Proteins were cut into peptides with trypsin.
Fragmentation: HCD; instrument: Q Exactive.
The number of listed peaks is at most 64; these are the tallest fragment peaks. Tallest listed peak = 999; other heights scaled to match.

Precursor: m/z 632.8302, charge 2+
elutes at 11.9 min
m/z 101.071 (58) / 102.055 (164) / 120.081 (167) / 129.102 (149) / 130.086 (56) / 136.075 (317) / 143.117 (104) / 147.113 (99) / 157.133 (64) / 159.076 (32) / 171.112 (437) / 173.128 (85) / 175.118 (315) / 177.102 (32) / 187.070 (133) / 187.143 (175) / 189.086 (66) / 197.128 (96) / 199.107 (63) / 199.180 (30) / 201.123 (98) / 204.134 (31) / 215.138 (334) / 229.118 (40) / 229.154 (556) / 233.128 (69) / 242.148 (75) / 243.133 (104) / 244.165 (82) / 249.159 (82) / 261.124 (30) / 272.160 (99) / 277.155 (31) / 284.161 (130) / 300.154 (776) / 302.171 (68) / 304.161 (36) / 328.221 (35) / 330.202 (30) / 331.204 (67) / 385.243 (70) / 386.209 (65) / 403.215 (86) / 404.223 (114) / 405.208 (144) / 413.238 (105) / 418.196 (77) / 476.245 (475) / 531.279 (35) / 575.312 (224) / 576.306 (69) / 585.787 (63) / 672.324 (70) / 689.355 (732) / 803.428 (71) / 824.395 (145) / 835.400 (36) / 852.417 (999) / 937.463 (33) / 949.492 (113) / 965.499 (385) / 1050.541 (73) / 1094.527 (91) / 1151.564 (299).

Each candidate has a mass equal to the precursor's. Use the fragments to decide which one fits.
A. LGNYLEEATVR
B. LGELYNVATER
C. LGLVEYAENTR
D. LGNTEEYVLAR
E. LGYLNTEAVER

Answer: B
Series b and y, matched ions: 5 for A, 13 for B, 4 for C, 5 for D and 5 for E.

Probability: 99%
Peaks accounted for: 175.12 y(1), 304.16 y(2), 405.21 y(3), 476.25 y(4), 575.31 y(5), 689.36 y(6), 852.42 y(7), 965.50 y(8), 1151.56 y(10), 171.11 b(2), 300.15 b(3), 413.24 b(4), 576.31 b(5), 418.20 y(7)-NH3^2, 143.12 a(2), 272.16 a(3), 385.24 a(4), 159.08 internal GE-CO, 187.07 internal GE, 215.14 internal EL-CO, 243.13 internal EL, 249.16 internal LY-CO, 277.16 internal LY, 102.06 imm(E), 136.08 imm(Y)